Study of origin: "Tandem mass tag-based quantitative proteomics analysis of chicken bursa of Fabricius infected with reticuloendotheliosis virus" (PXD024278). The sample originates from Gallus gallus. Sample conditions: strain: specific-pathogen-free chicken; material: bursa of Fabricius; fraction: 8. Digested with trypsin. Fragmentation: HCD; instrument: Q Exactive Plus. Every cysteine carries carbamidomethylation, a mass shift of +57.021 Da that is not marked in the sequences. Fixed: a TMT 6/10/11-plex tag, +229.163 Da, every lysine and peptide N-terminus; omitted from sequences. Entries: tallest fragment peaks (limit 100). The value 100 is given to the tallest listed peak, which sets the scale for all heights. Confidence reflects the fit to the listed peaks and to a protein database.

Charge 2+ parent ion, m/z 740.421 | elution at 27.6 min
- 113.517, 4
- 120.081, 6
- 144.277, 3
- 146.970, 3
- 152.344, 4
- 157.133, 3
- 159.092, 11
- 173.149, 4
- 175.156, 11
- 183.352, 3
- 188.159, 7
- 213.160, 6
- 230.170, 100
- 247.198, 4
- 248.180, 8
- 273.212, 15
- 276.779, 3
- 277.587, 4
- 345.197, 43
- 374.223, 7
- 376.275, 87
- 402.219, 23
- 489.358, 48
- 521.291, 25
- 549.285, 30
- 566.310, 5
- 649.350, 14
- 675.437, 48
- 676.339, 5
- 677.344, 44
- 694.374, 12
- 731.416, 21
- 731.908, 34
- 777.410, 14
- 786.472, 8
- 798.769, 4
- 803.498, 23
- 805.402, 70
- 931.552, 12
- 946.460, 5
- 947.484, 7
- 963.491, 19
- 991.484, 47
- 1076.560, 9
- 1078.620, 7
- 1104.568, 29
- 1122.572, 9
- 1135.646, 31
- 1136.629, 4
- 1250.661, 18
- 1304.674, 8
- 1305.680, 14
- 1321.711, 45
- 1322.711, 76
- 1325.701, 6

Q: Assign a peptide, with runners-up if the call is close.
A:
1. DGFQQWLK - 0.99

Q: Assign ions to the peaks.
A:
m/z 120.081: imm F
m/z 159.092: imm W
m/z 230.170: intact tag
m/z 345.197: b1
m/z 374.223: a2
m/z 376.275: y1
m/z 402.219: b2
m/z 489.358: y2
m/z 521.291: a3
m/z 549.285: b3
m/z 649.350: a4
m/z 675.437: y3
m/z 677.344: b4
m/z 731.416: prec-18^2
m/z 731.908: prec-17^2
m/z 777.410: a5
m/z 786.472: y4-17
m/z 803.498: y4
m/z 805.402: b5
m/z 931.552: y5
m/z 963.491: a6
m/z 991.484: b6
m/z 1078.620: y6
m/z 1104.568: b7
m/z 1135.646: y7

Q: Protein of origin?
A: Transgelin (TAGLN2, A0A8V1ALH2), residues 144 to 151.

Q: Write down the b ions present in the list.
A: b1, b2, b3, b4, b5, b6 and b7.